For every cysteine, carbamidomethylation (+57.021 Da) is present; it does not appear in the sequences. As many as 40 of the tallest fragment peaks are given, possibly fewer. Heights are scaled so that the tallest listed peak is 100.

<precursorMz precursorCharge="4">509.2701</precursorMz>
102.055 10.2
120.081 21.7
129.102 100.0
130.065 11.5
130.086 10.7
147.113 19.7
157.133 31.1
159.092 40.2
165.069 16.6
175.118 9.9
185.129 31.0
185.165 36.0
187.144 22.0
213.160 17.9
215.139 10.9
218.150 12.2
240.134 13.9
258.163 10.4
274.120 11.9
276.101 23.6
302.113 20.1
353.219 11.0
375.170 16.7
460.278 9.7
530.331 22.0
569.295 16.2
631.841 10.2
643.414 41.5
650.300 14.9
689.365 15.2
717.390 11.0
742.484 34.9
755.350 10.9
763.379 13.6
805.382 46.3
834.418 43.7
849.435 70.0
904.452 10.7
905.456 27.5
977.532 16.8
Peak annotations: 147.113 -> y1, 218.150 -> y2, 460.278 -> y4, 849.435 -> y7, 977.532 -> y8, 631.841 -> y10^2+, 129.102 -> y1-H2O, 130.086 -> y1-NH3, 240.134 -> b2-NH3, 120.081 -> b2-H2O^2+, 353.219 -> b3-NH3, 569.295 -> b5-NH3, 102.055 -> Imm-E, 159.092 -> Imm-W
Matches:
* QKLTDADWVKPYEELAK (90%)
Elemental formula: C93H144N22O29
Calculated monoisotopic mass: 2033.0470 Da
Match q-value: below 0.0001
Observed mass: 2033.051 Da
Order not shown by the fragments: Q1-D7, W8-V9, P11-E13, E14-L15
Looks chimeric with: M(ox)QVILLER/2 at m/z 509.29, with 175.118 -> y1, 276.101 -> b2, 375.170 -> b3, 530.331 -> y4, 643.414 -> y5, 742.484 -> y6

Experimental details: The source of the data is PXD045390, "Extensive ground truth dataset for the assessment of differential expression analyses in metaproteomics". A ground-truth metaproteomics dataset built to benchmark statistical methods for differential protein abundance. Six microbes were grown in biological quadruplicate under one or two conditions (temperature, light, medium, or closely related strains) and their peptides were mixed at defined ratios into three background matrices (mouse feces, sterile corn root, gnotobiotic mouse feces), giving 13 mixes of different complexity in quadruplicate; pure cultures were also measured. Proteolytic enzyme: trypsin. Instrument: Orbitrap Exploris 480, HCD.